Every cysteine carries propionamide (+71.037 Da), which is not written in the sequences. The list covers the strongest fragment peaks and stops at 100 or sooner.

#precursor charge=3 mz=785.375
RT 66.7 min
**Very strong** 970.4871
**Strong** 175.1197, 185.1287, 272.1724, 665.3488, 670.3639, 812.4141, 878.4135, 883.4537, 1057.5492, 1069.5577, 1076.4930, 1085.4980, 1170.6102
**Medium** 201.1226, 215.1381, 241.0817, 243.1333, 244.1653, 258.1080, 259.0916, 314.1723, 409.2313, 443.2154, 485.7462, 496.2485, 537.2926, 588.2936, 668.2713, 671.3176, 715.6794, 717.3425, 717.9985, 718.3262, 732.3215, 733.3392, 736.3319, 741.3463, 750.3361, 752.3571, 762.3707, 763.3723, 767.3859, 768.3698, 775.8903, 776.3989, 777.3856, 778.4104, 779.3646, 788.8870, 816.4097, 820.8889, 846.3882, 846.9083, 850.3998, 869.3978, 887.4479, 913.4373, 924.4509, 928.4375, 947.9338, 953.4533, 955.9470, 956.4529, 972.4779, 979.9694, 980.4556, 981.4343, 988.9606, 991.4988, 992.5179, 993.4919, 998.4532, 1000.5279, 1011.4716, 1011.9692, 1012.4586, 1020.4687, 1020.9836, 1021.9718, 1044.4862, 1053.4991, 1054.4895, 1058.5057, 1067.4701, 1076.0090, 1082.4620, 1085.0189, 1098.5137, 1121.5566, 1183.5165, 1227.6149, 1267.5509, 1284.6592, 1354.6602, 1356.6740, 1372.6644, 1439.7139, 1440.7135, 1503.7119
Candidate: AIEEGVN[Deamidated]HM[Oxidation]WTVSAFQQHPR
Chance of being right: 85%
Other possibilities: AIEEGVN[Deamidated]HMW[Oxidation]TVSAFQQHPR (prob. 15%)
The doubt is over which residue is modified.
Mods: deamidation on N7 and oxidation on M9 | Chemical formula: C103H152N30O32S | Calculated monoisotopic mass: 2353.0910 Da
Assignments, taking the likeliest candidate: y8 = 970.4871 | y2 = 272.1724 | y6 = 812.4141 | b2 = 185.1287 | y18++ = 1085.4980 | y9 = 1069.5577 | y10 = 1170.6102 | y5 = 665.3488 | y14++ = 878.4135 | y18-H2O++ = 1076.4930 | y7 = 883.4537 | y1 = 175.1197 | y4 = 537.2926 | y11 = 1356.6740 | y16++ = 956.4529 | y3 = 409.2313 | y13++ = 820.8889 | y18-CH4SO++ = 1053.4991 | y17++ = 1020.9836 | b3 = 314.1723 | y16-CH4SO++ = 924.4509 | p-H2O+++ = 779.3646 | internal IE = 243.1333 | y12 = 1503.7119 | internal TV = 201.1226 | internal EE = 259.0916 | y17-H2O++ = 1011.9692 | y8-NH3 = 953.4533 | y17-NH3++ = 1012.4586 | y12-CH4SO 13C = 1440.7135 | internal IE-CO = 215.1381 | b13++ = 736.3319 | y8++ = 485.7462 | y16-NH3++ = 947.9338 | y12-CH4SO = 1439.7139 | y14-H2O++ = 869.3978 | b11-H2O = 1267.5509 | internal EE-H2O = 241.0817 | y12++ = 752.3571 | b4 = 443.2154

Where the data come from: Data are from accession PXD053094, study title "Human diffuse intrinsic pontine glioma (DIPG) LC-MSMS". The biological material was derived from Homo sapiens. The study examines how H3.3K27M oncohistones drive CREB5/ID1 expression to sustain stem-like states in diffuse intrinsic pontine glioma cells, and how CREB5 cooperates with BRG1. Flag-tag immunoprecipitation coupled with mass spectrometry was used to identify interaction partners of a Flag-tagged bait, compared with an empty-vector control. Experimental condition: material: anti-Flag immunoprecipitate from whole-cell lysate; extract: Flag affinity pull-down, SDS-PAGE gel bands. Proteins were proteolysed with trypsin. Instrument: Q Exactive HF, HCD.